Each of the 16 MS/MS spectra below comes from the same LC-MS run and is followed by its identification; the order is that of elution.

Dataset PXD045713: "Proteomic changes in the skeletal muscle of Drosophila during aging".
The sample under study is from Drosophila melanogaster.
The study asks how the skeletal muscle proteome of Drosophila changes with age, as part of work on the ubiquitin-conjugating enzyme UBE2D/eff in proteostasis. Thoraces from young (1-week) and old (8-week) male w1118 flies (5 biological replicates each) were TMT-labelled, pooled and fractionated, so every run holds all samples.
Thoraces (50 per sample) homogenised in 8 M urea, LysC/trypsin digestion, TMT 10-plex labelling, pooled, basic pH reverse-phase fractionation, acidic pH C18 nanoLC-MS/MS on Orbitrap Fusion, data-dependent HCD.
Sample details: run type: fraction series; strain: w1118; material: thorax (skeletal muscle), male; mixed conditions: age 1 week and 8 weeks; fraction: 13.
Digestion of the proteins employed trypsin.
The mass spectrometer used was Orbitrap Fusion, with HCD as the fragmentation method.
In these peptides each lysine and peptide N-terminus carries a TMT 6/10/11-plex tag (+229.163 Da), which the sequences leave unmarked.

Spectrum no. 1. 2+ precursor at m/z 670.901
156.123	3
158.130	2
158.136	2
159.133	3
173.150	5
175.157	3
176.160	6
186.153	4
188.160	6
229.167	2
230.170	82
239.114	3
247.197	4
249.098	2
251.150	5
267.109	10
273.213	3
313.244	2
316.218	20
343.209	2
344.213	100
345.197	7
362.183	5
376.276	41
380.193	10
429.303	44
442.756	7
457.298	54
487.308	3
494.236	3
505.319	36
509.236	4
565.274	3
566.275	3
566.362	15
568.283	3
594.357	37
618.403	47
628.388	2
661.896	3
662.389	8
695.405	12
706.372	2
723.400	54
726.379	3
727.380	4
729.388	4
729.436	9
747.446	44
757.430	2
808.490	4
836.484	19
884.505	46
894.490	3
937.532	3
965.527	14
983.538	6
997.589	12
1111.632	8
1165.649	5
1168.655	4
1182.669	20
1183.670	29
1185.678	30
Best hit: NIHEIEK - 99%
Calculated monoisotopic mass: 1339.7865 Da | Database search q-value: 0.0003 | Residues whose order the peaks leave open: none
Peaks accounted for:
344.213	b1
230.170	tag ion
723.400	b4
457.298	b2
618.403	y3
884.505	y5
429.303	a2
747.446	y4
376.276	y1
594.357	b3
505.319	y2
316.218	a1
836.484	b5
566.362	a3
965.527	b6
695.405	a4
997.589	y6
267.109	int HE
380.193	int IHE
729.436	y4-H2O
662.389	precursor-NH3²⁺
442.756	y5²⁺
362.183	int IHE-H2O
251.150	int IH
509.236	int HEIE
808.490	a5
661.896	precursor-H2O²⁺
487.308	y2-H2O
239.114	int HE-CO
937.532	a6
249.098	int HE-H2O
706.372	b4-NH3

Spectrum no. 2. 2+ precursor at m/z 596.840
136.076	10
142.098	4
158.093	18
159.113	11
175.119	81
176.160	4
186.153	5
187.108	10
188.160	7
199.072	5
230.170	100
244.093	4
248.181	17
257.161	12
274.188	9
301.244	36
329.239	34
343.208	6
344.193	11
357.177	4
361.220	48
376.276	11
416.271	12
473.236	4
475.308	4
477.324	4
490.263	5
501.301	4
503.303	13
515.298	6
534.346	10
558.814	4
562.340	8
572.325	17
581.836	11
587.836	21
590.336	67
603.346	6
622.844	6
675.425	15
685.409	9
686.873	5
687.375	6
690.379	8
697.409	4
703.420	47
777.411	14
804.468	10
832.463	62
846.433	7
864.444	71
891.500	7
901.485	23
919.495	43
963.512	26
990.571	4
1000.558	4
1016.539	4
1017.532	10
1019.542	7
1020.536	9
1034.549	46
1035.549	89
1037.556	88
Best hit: VSSSIESVR - 99%
Calculated monoisotopic mass: 1191.6662 Da | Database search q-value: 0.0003 | Residues whose order the peaks leave open: none
Peaks accounted for:
230.170	tag ion
175.119	y1
864.444	y8
590.336	b4
832.463	b6
361.220	y3
703.420	b5
919.495	b7
301.244	a1
329.239	b1
901.485	b7-H2O
587.836	precursor-H2O²⁺
158.093	y1-NH3
572.325	b4-H2O
675.425	a5
777.411	y7
503.303	b3
257.161	y2-NH3
416.271	b2
159.113	int SV-CO
344.193	y3-NH3
187.108	int SV
804.468	a6
685.409	b5-H2O
274.188	y2
690.379	y6
562.340	a4
891.500	a7
846.433	y8-H2O
343.208	y3-H2O
603.346	y5
490.263	y4
1000.558	b8-H2O
473.236	y4-NH3
475.308	a3

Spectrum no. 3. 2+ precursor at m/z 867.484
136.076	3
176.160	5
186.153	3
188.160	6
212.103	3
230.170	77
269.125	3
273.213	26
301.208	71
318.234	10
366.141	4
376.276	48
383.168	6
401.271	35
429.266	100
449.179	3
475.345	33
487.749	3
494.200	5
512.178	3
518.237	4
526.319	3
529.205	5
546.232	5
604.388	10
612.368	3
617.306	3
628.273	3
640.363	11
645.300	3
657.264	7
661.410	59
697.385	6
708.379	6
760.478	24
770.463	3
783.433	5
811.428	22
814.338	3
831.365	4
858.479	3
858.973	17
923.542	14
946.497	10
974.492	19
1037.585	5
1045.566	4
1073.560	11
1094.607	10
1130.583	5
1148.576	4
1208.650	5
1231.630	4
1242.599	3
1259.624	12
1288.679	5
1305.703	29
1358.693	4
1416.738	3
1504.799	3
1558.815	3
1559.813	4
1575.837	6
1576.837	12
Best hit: AQPNGNYVGEVK - 99%
Calculated monoisotopic mass: 1732.9514 Da | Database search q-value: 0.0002 | From protein: WW domain binding protein 2, isoform E (Wbp2, Q9VU19) | Residues whose order the peaks leave open: none
Peaks accounted for:
429.266	b2
230.170	tag ion
301.208	b1
661.410	y4
376.276	y1
401.271	a2
475.345	y2
1305.703	y10
273.213	a1
760.478	y5
811.428	b6
974.492	b7
858.973	precursor-NH3²⁺
923.542	y6
1259.624	b10
1073.560	b8
640.363	b4
1094.607	y8
946.497	a7
604.388	y3
708.379	y11-H2O²⁺
697.385	b5
383.168	int PNGN
546.232	int PNGNY
1037.585	y7
783.433	a6
1208.650	y9
1130.583	b9
1288.679	y10-NH3
1045.566	a8
1231.630	a10
1358.693	b11
645.300	int PNGNYV
1416.738	y11-NH3
612.368	a4
449.179	int NGNY
858.479	precursor-H2O²⁺
136.076	imm(Y)
212.103	int PN
526.319	b3
269.125	int PNG
1242.599	b10-NH3

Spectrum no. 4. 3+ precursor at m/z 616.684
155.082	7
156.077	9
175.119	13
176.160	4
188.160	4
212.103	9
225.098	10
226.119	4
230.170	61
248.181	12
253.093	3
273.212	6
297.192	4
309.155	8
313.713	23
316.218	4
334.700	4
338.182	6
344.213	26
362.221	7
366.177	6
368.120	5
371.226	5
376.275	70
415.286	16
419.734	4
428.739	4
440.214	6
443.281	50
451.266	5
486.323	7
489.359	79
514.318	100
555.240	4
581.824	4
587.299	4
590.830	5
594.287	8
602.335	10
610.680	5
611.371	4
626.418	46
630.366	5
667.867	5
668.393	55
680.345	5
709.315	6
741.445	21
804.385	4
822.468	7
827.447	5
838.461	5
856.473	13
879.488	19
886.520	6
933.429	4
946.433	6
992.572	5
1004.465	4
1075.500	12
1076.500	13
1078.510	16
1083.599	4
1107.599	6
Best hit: NVAPGPGGLDDHLK - 99%
Calculated monoisotopic mass: 1847.0307 Da | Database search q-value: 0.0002 | From protein: Coatomer subunit alpha (alphaCOP, O77285) | Residues whose order the peaks leave open: none
Peaks accounted for:
514.318	b3
489.359	y2
376.275	y1
230.170	tag ion
668.393	b5
443.281	b2
626.418	y3
344.213	b1
313.713	y3²⁺
741.445	y4
879.488	b8
415.286	a2
856.473	y5
225.098	int DH-CO
212.103	int GPG
309.155	int PGPG
155.082	int PG
362.221	y4-H2O²⁺
486.323	a3
822.468	b7
366.177	int DHL
440.214	int PGGLD
1107.599	b10
667.867	y11²⁺
838.461	y5-H2O
371.226	y4²⁺
992.572	b9
680.345	b12²⁺
368.120	int DDH
590.830	y9²⁺
610.680	precursor-H2O³⁺
581.824	y9-H2O²⁺
419.734	y5-H2O²⁺
555.240	int PGGLDD
226.119	int APG
1083.599	y8
428.739	y5²⁺
316.218	a1
611.371	b4
253.093	int DH

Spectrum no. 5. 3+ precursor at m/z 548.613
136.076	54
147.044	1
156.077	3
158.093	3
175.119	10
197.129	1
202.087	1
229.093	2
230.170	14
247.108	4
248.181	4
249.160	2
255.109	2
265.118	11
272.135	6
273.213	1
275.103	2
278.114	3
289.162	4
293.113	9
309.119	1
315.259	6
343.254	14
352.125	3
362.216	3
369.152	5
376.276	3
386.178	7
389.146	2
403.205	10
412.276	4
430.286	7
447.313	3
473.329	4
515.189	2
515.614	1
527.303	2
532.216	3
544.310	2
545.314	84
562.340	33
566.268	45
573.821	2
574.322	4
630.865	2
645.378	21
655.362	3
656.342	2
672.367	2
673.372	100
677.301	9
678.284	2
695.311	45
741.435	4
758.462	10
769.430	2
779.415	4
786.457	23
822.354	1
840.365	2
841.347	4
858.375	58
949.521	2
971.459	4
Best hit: ISDQIYEYNNR - 99%
Calculated monoisotopic mass: 1642.8154 Da | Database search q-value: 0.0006 | From protein: Neprilysin-like 21 (Nepl21, Q9Y136) | Residues whose order the peaks leave open: none
Peaks accounted for:
673.372	b4
545.314	b3
858.375	y6
136.076	imm(Y)
566.268	y4
695.311	y5
786.457	b5
645.378	a4
343.254	b1
230.170	tag ion
265.118	int YE-CO
758.462	a5
403.205	y3
175.119	y1
293.113	int YE
677.301	y5-H2O
430.286	b2
386.178	y3-NH3
272.135	y2-NH3
315.259	a1
971.459	y7
289.162	y2
412.276	b2-H2O
841.347	y6-NH3
655.362	b4-H2O
158.093	y1-NH3
278.114	int YN
527.303	b3-H2O
678.284	y5-NH3
769.430	b5-NH3
840.365	y6-H2O
656.342	b4-NH3
949.521	b6
275.103	int YE-H2O
229.093	int NN

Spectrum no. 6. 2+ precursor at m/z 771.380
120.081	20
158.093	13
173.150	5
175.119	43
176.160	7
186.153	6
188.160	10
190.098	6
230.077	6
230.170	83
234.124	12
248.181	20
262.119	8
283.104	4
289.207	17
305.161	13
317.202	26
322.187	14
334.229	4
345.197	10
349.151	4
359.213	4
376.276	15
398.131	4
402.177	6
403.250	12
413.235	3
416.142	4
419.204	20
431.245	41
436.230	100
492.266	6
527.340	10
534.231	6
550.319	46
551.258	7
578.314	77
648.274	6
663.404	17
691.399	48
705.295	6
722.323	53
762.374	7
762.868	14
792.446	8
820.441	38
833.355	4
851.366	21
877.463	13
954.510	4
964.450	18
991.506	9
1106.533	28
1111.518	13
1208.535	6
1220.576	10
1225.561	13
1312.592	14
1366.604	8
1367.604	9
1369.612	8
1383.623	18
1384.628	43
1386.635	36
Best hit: SNFIEGNDNFR - 99%
Calculated monoisotopic mass: 1540.7473 Da | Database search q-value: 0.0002 | Residues whose order the peaks leave open: none
Peaks accounted for:
436.230	y3
230.170	tag ion
578.314	b3
722.323	y6
691.399	b4
550.319	a3
175.119	y1
431.245	b2
820.441	b5
1106.533	b8
317.202	b1
851.366	y7
120.081	imm(F)
419.204	y3-NH3
964.450	y8
663.404	a4
289.207	a1
762.868	precursor-NH3²⁺
322.187	y2
1225.561	y10
158.093	y1-NH3
877.463	b6
1111.518	y9
305.161	y2-NH3
403.250	a2
234.124	int NF-CO
1220.576	b9
991.506	b7
792.446	a5
262.119	int NF
551.258	y4
762.374	precursor-H2O²⁺
534.231	y4-NH3
648.274	y5-NH3
1208.535	y10-NH3
705.295	y6-NH3
230.077	int ND
833.355	y7-H2O
416.142	int EGND
413.235	b2-H2O

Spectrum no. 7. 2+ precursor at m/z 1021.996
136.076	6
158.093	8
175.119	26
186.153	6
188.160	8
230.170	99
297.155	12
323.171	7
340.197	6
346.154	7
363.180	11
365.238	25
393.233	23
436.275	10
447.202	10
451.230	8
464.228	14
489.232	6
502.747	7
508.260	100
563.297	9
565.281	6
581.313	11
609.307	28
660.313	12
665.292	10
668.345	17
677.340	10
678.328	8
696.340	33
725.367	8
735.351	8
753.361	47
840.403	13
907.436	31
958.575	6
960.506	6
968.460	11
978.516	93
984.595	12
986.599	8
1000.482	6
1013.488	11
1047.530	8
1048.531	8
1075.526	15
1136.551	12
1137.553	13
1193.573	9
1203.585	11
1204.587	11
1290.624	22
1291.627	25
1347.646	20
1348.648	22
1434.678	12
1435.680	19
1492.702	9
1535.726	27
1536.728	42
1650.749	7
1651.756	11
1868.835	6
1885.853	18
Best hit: YDTSGPGPAQYNVTGMR - 99%
Calculated monoisotopic mass: 2041.9730 Da | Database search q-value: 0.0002 | Residues whose order the peaks leave open: P8-A9, G15-M16
Peaks accounted for:
508.260	b2
230.170	tag ion
753.361	b5
1536.728	y15 isotope
696.340	b4
907.436	b7
609.307	b3
1535.726	y15
175.119	y1
365.238	a1
1291.627	y12 isotope
393.233	b1
1290.624	y12
1348.648	b11-H2O
1347.646	y13
1435.680	y14 isotope
668.345	a4
1075.526	b9
464.228	y4
840.403	y7
1137.553	y10 isotope
1136.551	y10
1434.678	y14
297.155	int PAQ
660.313	y6-NH3
1651.756	y16 isotope
581.313	a3
1204.587	b10 isotope
363.180	y3
968.460	y8
1203.585	b10
1013.488	precursor-NH3²⁺
677.340	y6
447.202	y4-NH3
563.297	y5
1193.573	y11
158.093	y1-NH3
678.328	b4-H2O
735.351	b5-H2O
451.230	int PGPAQ
725.367	a5
1048.531	a9 isotope
1047.530	a9
1650.749	y16
323.171	int PGPA
346.154	y3-NH3
136.076	imm(Y)

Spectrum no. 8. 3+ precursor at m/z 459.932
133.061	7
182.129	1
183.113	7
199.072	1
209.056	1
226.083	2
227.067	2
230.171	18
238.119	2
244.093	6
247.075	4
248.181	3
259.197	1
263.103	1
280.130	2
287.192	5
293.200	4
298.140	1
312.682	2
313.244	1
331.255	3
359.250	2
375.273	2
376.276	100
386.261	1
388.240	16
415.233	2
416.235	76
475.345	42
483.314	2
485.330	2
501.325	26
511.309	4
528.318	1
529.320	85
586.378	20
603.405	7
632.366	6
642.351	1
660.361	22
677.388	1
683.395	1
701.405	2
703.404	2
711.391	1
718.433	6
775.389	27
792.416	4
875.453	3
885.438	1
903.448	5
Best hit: GELMDQVK - 99%
Calculated monoisotopic mass: 1376.7739 Da | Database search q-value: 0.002 | From protein: Mitochondrial import inner membrane translocase subunit (Dmel\CG34132, Q0E8V7) | Residues whose order the peaks leave open: none
Peaks accounted for:
376.276	y1
529.320	b3
416.235	b2
475.345	y2
775.389	b5
501.325	a3
660.361	b4
586.378	y3-NH3
230.171	tag ion
388.240	a2
603.405	y3
632.366	a4
244.093	int DQ
718.433	y4
287.192	b1
903.448	b6
247.075	int MD
511.309	b3-H2O
875.453	a6
359.250	y1-NH3
701.405	y4-NH3
885.438	b6-H2O
642.351	b4-H2O
259.197	a1

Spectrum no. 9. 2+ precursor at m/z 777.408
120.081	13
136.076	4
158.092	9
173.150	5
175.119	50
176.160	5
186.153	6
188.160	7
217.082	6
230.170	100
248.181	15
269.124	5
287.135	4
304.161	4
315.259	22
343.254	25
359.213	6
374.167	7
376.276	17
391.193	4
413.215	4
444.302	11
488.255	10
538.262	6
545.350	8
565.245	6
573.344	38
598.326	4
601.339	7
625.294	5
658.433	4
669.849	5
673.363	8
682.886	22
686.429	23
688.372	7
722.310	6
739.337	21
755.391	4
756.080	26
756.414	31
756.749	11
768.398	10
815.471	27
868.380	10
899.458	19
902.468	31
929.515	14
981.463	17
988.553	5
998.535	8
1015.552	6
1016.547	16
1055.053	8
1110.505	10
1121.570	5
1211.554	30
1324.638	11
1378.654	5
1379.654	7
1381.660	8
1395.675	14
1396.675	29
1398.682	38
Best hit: LTEIENSFSER - 99%
Calculated monoisotopic mass: 1552.7936 Da | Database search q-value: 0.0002 | Residues whose order the peaks leave open: none
Peaks accounted for:
230.170	tag ion
175.119	y1
573.344	b3
1211.554	y10
815.471	b5
343.254	b1
686.429	b4
315.259	a1
739.337	y6
981.463	y8
1016.547	b7
929.515	b6
120.081	imm(F)
444.302	b2
768.398	precursor-H2O²⁺
1110.505	y9
868.380	y7
158.092	y1-NH3
545.350	a3
998.535	b7-H2O
374.167	y3-NH3
217.082	int SE
538.262	y4
722.310	y6-NH3
625.294	y5
988.553	a7
304.161	y2
287.135	y2-NH3
391.193	y3
658.433	a4

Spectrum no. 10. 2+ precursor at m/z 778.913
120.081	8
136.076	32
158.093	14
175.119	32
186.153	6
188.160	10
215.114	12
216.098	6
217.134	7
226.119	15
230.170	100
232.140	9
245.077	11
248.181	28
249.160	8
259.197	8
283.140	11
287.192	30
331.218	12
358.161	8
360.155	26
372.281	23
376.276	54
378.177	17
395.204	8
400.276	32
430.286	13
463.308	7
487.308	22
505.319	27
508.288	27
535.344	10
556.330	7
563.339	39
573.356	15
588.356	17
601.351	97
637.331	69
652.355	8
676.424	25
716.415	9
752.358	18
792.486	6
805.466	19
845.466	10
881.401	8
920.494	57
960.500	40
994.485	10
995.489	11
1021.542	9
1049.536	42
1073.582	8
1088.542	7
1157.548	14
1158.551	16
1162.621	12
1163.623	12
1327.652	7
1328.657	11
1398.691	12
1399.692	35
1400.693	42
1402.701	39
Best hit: GLYLEDELYGR - 99%
Calculated monoisotopic mass: 1555.8085 Da | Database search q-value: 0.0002 | Residues whose order the peaks leave open: none
Peaks accounted for:
230.170	tag ion
637.331	y5
920.494	b6
1049.536	b7
563.339	b3
136.076	imm(Y)
175.119	y1
400.276	b2
287.192	b1
508.288	y4
676.424	b4
372.281	a2
805.466	b5
752.358	y6
378.177	y3-NH3
1158.551	y9 isotope
158.093	y1-NH3
1157.548	y9
1163.623	b8 isotope
215.114	y2-NH3
1162.621	b8
245.077	int ED
995.489	y8 isotope
994.485	y8
535.344	a3
232.140	y2
1021.542	a7
881.401	y7
358.161	int LED
259.197	a1
395.204	y3

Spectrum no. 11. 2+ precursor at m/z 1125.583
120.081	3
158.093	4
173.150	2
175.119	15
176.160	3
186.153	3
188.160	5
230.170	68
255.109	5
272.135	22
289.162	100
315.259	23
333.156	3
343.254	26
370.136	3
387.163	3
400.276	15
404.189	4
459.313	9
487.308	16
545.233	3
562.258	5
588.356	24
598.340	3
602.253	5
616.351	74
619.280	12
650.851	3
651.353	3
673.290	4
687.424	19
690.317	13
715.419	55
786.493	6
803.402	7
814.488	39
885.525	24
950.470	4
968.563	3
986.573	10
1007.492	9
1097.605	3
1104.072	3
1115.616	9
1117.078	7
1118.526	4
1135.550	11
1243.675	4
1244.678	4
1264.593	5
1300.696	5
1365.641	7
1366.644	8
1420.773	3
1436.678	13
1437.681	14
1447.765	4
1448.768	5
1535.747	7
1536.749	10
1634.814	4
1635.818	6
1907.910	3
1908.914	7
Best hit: LGSEVVATEQGFIAGGTDNR - 99%
Calculated monoisotopic mass: 2249.1491 Da | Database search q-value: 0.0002 | Residues whose order the peaks leave open: G16-T17
Peaks accounted for:
289.162	y2
616.351	b4
230.170	tag ion
715.419	b5
814.488	b6
343.254	b1
885.525	b7
588.356	a4
315.259	a1
272.135	y2-NH3
687.424	a5
487.308	b3
175.119	y1
400.276	b2
1437.681	y14 isotope
690.317	y7
1436.678	y14
619.280	y6
1135.550	y11
1536.749	y15 isotope
986.573	b8
1007.492	y10
459.313	a3
1115.616	b9
1366.644	y13 isotope
1365.641	y13
1535.747	y15
1117.078	precursor-NH3²⁺
1908.914	y19 isotope
803.402	y8
786.493	a6
1635.818	y16 isotope
1300.696	b11
1264.593	y12
1448.768	b12 isotope
562.258	y5
602.253	y6-NH3
673.290	y7-NH3
1244.678	b10 isotope
158.093	y1-NH3
404.189	y3
1243.675	b10
1634.814	y16
1447.765	b12
1118.526	y11-NH3
950.470	y9
1907.910	y19
598.340	b4-H2O
968.563	b8-H2O
1097.605	b9-H2O
387.163	y3-NH3
333.156	int QGF
120.081	imm(F)
545.233	y5-NH3

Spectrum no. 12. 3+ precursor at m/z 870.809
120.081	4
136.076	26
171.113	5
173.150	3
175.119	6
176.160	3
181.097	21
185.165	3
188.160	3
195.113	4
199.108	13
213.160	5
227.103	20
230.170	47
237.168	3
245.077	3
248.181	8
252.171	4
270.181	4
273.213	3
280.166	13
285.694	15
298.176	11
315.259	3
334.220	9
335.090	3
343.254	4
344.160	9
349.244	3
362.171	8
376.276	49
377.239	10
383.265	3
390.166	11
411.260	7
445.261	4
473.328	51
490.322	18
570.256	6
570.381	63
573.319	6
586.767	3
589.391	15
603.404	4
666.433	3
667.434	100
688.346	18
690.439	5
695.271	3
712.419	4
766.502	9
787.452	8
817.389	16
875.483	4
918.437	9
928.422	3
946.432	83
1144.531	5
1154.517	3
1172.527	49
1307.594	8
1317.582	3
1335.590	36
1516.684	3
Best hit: SQQDEEPEYPTVLVVPPPK - 99%
Calculated monoisotopic mass: 2609.3994 Da | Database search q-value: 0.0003 | From protein: Myomesin and myosin binding protein (MnM, Q9VZT8) | Residues whose order the peaks leave open: S1-Q2, P7-E8, P10-V14
Peaks accounted for:
667.434	y4
946.432	b6
570.381	y3
473.328	y2
1172.527	b8
376.276	y1
230.170	tag ion
1335.590	b9
136.076	imm(Y)
181.097	int PT-H2O
227.103	int EP
688.346	b4
817.389	b5
285.694	y3²⁺
280.166	int PTV-H2O
199.108	int PT
390.166	int PEY
298.176	int PTV
344.160	int YPT-H2O
918.437	a6
334.220	y4²⁺
766.502	y5
1307.594	a9
362.171	int YPT
411.260	int PTVL
573.319	b3
213.160	int VL
171.113	int PT-CO
1144.531	a8
195.113	int PP
445.261	b2
1317.582	b9-H2O
928.422	b6-H2O
237.168	y2²⁺
1154.517	b8-H2O
245.077	int DE
185.165	int VL-CO

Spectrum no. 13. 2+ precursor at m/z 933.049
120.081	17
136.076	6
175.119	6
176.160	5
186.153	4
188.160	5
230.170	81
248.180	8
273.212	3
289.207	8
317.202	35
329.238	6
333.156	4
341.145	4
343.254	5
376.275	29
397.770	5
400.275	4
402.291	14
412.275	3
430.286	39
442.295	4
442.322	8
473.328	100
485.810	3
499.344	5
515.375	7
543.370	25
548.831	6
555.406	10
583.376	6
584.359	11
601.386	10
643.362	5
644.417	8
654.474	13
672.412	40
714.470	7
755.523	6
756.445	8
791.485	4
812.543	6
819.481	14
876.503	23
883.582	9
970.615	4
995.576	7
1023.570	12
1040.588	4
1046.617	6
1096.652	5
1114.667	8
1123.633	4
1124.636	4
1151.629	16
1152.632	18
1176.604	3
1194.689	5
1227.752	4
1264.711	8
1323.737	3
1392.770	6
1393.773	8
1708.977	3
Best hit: SIIEFGFQLQPK - 99%
Calculated monoisotopic mass: 1864.0864 Da | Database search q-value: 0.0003 | Residues whose order the peaks leave open: none
Peaks accounted for:
473.328	y2
230.170	tag ion
672.412	b4
430.286	b2
317.202	b1
376.275	y1
543.370	b3
876.503	b6
1152.632	b8 isotope
120.081	imm(F)
1151.629	b8
819.481	b5
402.291	a2
1023.570	b7
584.359	y3-NH3
601.386	y3
1393.773	b10 isotope
1264.711	b9
289.207	a1
644.417	a4
714.470	y4
515.375	a3
995.576	a7
1046.617	y7
1392.770	b10
583.376	y3-H2O
1124.636	a8 isotope
333.156	int GFQ
1123.633	a8
791.485	a5
412.275	b2-H2O

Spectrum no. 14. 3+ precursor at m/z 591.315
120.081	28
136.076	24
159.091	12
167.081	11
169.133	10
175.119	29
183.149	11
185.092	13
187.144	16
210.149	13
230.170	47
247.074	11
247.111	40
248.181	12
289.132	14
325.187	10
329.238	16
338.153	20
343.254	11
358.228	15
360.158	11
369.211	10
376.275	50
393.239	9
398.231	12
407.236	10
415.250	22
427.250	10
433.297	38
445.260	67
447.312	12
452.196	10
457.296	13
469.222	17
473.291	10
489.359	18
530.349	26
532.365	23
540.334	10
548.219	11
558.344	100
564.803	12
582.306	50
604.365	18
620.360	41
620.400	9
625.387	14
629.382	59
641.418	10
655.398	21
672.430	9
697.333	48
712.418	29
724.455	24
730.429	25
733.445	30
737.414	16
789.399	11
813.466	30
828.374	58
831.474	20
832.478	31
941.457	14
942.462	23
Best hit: GASLATTLMDLYMR - 99%
Calculated monoisotopic mass: 1770.9211 Da | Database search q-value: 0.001 | From protein: GH13542p (vap, Q8IR23) | Residues whose order the peaks leave open: G1-A2, Y12-M13
Peaks accounted for:
558.344	b4
445.260	b3
629.382	b5
828.374	y6
582.306	y4
697.333	y5
230.170	tag ion
813.466	b7-H2O
175.119	y1
712.418	b6-H2O
530.349	a4
730.429	b6
136.076	imm(Y)
831.474	b7
469.222	y3
358.228	b2
941.457	y7
289.132	y2-NH3
360.158	int LMD
247.074	int MD
452.196	y3-NH3
427.250	b3-H2O
540.334	b4-H2O

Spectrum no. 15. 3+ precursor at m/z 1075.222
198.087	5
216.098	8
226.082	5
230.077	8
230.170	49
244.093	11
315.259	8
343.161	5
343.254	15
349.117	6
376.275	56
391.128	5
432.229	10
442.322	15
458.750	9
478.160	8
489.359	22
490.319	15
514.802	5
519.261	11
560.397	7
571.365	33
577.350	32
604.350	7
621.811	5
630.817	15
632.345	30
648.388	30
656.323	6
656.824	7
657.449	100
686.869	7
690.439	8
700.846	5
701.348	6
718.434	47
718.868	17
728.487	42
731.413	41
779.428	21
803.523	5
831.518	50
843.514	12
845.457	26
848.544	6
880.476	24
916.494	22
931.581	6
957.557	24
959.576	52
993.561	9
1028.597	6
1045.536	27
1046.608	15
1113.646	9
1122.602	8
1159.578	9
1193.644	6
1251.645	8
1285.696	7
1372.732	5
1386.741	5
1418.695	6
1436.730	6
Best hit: SDSLVNAENTSALVDNLEELTMASNK - 99%
Calculated monoisotopic mass: 3222.6331 Da | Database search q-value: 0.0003 | Residues whose order the peaks leave open: S1-D2, T10-A12, L13-L17
Peaks accounted for:
376.275	y1
230.170	tag ion
731.413	b5
577.350	y3
648.388	y4
632.345	b4
1045.536	b8
845.457	b6
880.476	y6
916.494	b7
779.428	y5
490.319	y2
519.261	b3
432.229	b2
1159.578	b9
993.561	y7
1122.602	y8
1251.645	y9
604.350	a4
1418.695	b12
343.161	int DNL
Further peaks fit a co-eluting peptide: IVEFLQSM[Oxidation]NEISAMTGDGVNDAPALK, 3+, precursor 1075.56. Ions: b2 442.322, y2 489.359, y3 560.397, b3 571.365, y4 657.449, b4 718.434, y5 728.487, b5 831.518, y6 843.514, y7 957.557, b6 959.576, b7 1046.608, y9 1113.646, b8 1193.644, y11 1285.696, y12 1386.741, b10 1436.730

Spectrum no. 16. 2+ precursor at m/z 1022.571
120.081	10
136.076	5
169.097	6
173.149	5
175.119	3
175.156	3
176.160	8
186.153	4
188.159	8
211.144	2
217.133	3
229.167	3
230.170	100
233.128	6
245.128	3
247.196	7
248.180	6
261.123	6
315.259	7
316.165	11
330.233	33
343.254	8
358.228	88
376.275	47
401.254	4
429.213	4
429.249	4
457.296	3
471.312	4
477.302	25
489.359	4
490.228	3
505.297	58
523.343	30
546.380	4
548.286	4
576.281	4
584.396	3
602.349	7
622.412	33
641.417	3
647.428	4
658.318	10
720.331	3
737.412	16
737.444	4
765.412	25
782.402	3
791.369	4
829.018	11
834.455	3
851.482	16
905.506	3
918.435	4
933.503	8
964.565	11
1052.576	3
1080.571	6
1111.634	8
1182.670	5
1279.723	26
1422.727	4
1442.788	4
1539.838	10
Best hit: QFPYPAFLNDVFK - 99%
Calculated monoisotopic mass: 2043.1235 Da | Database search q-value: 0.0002 | From protein: Lipid droplet defective, isoform E (ldd, X2JG15) | Residues whose order the peaks leave open: none
Peaks accounted for:
230.170	tag ion
358.228	b1
505.297	b2
376.275	y1
330.233	a1
622.412	y3
523.343	y2
1279.723	y9
765.412	b4
477.302	a2
851.482	y5
964.565	y6
316.165	int PAF
120.081	imm(F)
658.318	int PAFLND
1539.838	y11
1111.634	y7
933.503	b6
602.349	b3
169.097	int PA
1080.571	b7
233.128	int PY-CO
261.123	int PY
136.076	imm(Y)
1182.670	y8
737.444	y4
1422.727	b10
429.249	int PAFL
1442.788	y10
429.213	int PYPA
576.281	int PYPAF
245.128	int FP
217.133	int FP-CO
490.228	int FLND
834.455	y5-NH3
905.506	a6
1052.576	a7